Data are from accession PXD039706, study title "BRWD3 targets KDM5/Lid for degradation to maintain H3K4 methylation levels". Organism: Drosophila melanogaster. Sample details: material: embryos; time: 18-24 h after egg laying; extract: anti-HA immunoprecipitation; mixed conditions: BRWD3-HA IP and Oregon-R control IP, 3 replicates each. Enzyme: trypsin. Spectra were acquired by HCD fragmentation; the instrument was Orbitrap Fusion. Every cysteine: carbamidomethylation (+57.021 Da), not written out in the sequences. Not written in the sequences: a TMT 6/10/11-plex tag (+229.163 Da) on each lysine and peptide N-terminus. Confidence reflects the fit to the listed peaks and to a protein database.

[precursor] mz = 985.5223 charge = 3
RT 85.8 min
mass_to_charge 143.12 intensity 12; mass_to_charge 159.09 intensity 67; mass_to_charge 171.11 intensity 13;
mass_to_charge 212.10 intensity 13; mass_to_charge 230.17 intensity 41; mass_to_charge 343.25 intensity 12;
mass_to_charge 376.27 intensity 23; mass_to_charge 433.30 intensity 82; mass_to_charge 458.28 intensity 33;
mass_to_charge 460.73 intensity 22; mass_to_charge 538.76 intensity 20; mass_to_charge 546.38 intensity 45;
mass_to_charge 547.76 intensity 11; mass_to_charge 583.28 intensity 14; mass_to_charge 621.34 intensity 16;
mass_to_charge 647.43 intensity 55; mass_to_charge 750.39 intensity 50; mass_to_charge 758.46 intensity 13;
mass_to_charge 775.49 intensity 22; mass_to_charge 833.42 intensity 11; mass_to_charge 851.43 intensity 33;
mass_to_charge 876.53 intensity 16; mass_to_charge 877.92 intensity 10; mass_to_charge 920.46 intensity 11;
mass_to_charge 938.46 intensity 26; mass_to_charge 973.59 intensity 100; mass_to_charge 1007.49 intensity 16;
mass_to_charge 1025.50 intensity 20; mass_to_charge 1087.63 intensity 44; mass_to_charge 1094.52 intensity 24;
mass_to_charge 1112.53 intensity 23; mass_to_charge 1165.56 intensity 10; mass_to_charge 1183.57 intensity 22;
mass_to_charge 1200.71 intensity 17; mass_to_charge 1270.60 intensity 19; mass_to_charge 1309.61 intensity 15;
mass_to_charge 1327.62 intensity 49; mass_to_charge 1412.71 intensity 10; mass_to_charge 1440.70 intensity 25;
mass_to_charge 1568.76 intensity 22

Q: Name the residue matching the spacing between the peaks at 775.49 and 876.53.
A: Here the gap is 101.04, a match for threonine (T) with its residue mass of 101.05.

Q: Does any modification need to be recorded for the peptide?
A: No, none.

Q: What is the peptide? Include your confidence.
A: {"IDYETSSSASGLQWLNPTQTLGK": "firm, 99%"}

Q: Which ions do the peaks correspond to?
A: 143.12 int(GL-28), 159.09 W immonium, 171.11 int(GL), 212.10 int(NP), 230.17 intact tag, 343.25 b(1), 376.27 y(1), 433.30 y(2), 458.28 b(2), 546.38 y(3), 621.34 b(3), 647.43 y(4), 750.39 b(4), 758.46 y(5)-17, 775.49 y(5), 833.42 b(5)-18, 851.43 b(5), 876.53 y(6), 920.46 b(6)-18, 938.46 b(6), 973.59 y(7), 1007.49 b(7)-18, 1025.50 b(7), 1087.63 y(8), 1094.52 b(8)-18, 1112.53 b(8), 1165.56 b(9)-18, 1183.57 b(9), 1200.71 y(9), 1270.60 b(10), 1309.61 b(11)-18, 1327.62 b(11), 1412.71 a(12), 1440.70 b(12), 1568.76 b(13)

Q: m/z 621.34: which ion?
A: What appears at m/z 621.34 is b(3), namely the first 3 residues (IDY), charge 1+.

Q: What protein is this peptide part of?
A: Leukotriene A(4) hydrolase (pepCG10602, Q9VJ39), residues 180 to 202; it is shared, with other genes numbering 1.